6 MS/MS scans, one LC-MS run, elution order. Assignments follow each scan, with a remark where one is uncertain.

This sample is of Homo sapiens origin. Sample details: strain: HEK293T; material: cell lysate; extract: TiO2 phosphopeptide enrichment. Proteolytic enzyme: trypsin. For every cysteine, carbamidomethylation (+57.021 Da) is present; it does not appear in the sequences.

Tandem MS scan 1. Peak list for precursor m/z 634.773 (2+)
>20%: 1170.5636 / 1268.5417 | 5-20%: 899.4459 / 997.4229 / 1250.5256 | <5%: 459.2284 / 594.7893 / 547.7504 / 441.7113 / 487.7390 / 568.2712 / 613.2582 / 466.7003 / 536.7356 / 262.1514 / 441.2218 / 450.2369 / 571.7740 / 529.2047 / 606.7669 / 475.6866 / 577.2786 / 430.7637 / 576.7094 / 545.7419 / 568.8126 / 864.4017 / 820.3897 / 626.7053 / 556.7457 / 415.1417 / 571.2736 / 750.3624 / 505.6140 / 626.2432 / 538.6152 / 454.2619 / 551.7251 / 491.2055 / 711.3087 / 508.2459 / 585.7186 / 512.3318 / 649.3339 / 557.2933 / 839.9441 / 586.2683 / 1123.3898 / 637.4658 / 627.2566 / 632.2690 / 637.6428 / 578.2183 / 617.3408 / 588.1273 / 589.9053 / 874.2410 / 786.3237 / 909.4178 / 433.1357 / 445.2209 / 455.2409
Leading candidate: GVDPNSRNS[Phospho]SR (prob. 70%); alternatively GVDPNS[Phospho]RNSSR (prob. 20%); alternatively none of these (prob. 10%)
Marked peaks for the leading candidate: y2+ (262.1514), y6+ (786.3237), y8+ (997.4229), y4-H3PO4+ (445.2209), y8-H3PO4+ (899.4459), b9-H3PO4+ (909.4178), precursor+ (1268.5417)

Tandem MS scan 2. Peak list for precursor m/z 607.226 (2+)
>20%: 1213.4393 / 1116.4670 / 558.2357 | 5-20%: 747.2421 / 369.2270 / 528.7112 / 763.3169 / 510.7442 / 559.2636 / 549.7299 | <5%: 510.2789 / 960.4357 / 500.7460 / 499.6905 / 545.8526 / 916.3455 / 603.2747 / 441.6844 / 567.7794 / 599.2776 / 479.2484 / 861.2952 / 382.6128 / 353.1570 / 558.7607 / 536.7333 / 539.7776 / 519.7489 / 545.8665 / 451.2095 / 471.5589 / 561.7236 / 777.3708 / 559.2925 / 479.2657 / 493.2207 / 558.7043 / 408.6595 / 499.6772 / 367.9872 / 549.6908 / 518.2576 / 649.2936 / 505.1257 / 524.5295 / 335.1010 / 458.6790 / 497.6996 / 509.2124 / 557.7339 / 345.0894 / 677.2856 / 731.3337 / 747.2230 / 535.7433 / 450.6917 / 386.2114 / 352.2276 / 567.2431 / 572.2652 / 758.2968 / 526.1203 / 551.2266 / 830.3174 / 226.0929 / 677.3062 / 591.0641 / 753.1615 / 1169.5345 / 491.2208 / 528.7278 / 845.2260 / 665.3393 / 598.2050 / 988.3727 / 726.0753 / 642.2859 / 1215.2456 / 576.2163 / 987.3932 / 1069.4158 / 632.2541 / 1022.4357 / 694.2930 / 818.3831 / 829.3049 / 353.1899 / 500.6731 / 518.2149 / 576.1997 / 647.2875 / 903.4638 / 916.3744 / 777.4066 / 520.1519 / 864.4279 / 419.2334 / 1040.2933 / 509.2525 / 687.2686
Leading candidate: SGAHS[Phospho]SAS[Phospho]PPR (prob. 95%)
Order taken from the database: S1-A3, S6-S8, P9-R11
Marked peaks: y3+ (369.2270), y6+ (694.2930), y7+ (861.2952), y8++ (499.6772), b4+ (353.1570), b5+ (520.1519), b8+ (845.2260), y4-H2O+ (518.2149), y7-H3PO4+ (763.3169), y8-H3PO4++ (450.6917), b6-H3PO4+ (509.2124), b8-H3PO4+ (747.2421), precursor-H3PO4++ (558.2357), precursor+ (1213.4393)

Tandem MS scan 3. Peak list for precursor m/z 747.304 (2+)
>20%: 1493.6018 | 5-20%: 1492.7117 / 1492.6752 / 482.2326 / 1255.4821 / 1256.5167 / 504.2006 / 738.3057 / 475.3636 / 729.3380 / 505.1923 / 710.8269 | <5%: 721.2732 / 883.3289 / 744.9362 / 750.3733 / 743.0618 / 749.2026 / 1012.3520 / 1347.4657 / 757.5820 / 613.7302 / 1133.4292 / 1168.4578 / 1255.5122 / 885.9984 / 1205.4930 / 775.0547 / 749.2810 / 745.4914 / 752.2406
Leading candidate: THSGVEY[Phospho]SEYNK (prob. 45%); alternatively THSGVEYSEY[Phospho]NK (prob. 40%); alternatively none of these (prob. 15%)
Marked peaks for the leading candidate: y6+ (883.3289), y7+ (1012.3520), y9+ (1168.4578), y10+ (1255.4821), b5+ (482.2326), b11+ (1347.4657), precursor-H2O++ (738.3057)

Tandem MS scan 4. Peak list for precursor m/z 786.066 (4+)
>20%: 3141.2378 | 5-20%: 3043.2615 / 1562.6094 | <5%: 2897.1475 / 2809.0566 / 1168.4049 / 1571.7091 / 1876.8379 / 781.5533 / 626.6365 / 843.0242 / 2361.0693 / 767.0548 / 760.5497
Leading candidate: NEEDEGHSNSS[Phospho]PRHS[Phospho]EAATAQREEWK (prob. 15%); alternatively NEEDEGHSNSS[Phospho]PRHSEAAT[Phospho]AQREEWK (prob. 10%); alternatively NEEDEGHS[Phospho]NSS[Phospho]PRHSEAATAQREEWK (prob. 5%); alternatively NEEDEGHSNS[Phospho]S[Phospho]PRHSEAATAQREEWK (prob. 5%); alternatively none of these (prob. 65%)
Marked peaks for the leading candidate: b24+ (2809.0566), b11-H3PO4+ (1168.4049), b25-H3PO4+ (2897.1475), precursor-H2O++++ (781.5533), precursor+ (3141.2378)

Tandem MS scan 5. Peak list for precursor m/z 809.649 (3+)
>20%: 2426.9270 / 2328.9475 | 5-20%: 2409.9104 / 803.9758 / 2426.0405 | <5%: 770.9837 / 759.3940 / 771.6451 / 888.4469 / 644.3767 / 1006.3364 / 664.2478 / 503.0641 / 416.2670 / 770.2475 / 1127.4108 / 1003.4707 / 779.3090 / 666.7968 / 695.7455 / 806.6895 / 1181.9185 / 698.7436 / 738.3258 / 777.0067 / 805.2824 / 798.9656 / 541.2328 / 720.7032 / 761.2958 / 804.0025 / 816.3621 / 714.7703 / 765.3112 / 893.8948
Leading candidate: RKTSS[Phospho]DDES[Phospho]EEDEDDLLQR (prob. 30%); alternatively RKTS[Phospho]SDDES[Phospho]EEDEDDLLQR (prob. 25%); alternatively RKT[Phospho]SSDDES[Phospho]EEDEDDLLQR (prob. 20%); alternatively RKTS[Phospho]S[Phospho]DDESEEDEDDLLQR (prob. 5%); alternatively none of these (prob. 20%)
Marked peaks for the leading candidate: y3+ (416.2670), y5+ (644.3767), y6+ (759.3940), y7+ (888.4469), y8+ (1003.4707), y11++ (714.7703), y12++ (779.3090), b12++ (770.2475), b16++ (1006.3364), y18-NH3++ (1127.4108), precursor-NH3+++ (803.9758), precursor+ (2426.9270)

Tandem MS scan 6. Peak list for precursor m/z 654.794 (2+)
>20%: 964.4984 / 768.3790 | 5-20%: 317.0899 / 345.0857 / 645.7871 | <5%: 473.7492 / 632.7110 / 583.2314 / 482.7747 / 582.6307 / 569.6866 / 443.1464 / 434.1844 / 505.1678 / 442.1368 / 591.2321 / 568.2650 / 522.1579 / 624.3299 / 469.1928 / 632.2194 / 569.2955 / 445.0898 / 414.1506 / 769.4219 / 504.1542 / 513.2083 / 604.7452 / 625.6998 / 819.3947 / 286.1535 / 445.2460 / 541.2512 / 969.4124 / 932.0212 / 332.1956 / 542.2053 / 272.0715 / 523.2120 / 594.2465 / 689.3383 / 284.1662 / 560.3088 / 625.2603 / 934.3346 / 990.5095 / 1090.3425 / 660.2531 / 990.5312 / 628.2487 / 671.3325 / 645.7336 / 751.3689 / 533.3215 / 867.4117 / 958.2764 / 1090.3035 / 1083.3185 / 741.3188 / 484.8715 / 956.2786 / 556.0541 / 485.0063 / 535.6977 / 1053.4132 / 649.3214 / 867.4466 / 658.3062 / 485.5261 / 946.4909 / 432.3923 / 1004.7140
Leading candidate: Y[Phospho]TPVSIYEEK (prob. 65%); alternatively YT[Phospho]PVSIYEEK (prob. 35%)
Marked peaks for the leading candidate: y4+ (568.2650), y6+ (768.3790), y7+ (867.4466), y8+ (964.4984), b2+ (345.0857), b3+ (442.1368), b6+ (741.3188), y8-H2O+ (946.4909), y8-H2O++ (473.7492), a2+ (317.0899), precursor-H2O++ (645.7871), int. PVSIY (560.3088)